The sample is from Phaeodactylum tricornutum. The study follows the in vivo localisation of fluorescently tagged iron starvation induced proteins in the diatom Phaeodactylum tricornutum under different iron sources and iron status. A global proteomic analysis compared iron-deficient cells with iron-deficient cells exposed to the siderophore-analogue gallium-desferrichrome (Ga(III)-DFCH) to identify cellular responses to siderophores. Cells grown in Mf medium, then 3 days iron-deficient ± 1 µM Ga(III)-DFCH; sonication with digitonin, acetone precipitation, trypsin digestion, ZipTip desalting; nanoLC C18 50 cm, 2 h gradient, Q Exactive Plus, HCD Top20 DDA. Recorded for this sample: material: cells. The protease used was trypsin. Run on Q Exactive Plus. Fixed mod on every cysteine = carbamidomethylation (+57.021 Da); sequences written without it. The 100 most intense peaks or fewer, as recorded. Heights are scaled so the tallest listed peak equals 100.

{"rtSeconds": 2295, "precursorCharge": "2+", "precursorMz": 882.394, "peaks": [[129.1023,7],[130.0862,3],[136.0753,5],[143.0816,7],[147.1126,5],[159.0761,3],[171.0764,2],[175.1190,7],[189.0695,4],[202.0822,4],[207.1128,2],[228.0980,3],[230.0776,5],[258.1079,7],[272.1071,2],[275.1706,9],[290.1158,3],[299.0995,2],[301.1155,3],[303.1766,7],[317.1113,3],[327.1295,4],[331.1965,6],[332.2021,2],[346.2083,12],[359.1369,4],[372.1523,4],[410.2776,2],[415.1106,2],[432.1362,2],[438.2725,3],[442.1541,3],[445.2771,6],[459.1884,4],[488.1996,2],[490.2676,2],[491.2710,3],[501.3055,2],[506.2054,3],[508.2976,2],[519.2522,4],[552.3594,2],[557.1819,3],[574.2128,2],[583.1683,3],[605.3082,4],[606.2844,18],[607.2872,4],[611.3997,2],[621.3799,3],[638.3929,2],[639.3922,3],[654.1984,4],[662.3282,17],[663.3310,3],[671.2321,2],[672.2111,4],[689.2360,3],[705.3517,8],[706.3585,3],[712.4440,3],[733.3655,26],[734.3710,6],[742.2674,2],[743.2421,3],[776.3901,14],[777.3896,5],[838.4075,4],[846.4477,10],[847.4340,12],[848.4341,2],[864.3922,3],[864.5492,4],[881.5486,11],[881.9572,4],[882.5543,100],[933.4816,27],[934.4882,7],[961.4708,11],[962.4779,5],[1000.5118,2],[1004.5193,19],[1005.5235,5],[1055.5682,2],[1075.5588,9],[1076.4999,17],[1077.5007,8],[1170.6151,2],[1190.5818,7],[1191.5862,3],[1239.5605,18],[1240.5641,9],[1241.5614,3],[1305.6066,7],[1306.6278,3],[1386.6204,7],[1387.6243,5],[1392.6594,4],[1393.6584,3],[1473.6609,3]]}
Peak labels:
147.1126,y1 +K
275.1706,y3 +GA
346.2083,y4 +A
445.2771,y5 +V
605.3082,y6 +C
662.3282,y7 +G
733.3655,y8 +A
846.4477,y9 +I
933.4816,y10 +S
1004.5193,y11 +A
1075.5588,y12 +A
1190.5818,y13 +D
1305.6066,y14 +D
143.0816,b2 +AA
258.1079,b3 +D
372.1523,b4 +N
459.1884,b5 +S
574.2128,b6 +D
689.2360,b7 +D
129.1023,y1-H2O
130.0862,y1-NH3
442.1541,b5-NH3
557.1819,b6-NH3
671.2321,b7-H2O
672.2111,b7-NH3
742.2674,b8-H2O
743.2421,b8-NH3
159.0761,int. AS
202.0822,int. NS
230.0776,int. DN
299.0995,int. DNS-H2O
301.1155,int. ADN
317.1113,int. DNS
432.1362,int. DNSD
663.3310,y7 iso1
734.3710,y8 iso1
934.4882,y10 iso1
1005.5235,y11 iso1
1191.5862,y13 iso1
Sequences that fit:
  AADNSDDAASIAGCVAGAK (confidence 99%)
PTMs: only the fixed ones | Calculated monoisotopic mass: 1762.7792 Da | Intensity explained: 39% | Backbone bonds with an ion: 16 of 18 | Residues whose order the peaks leave open: G17-A18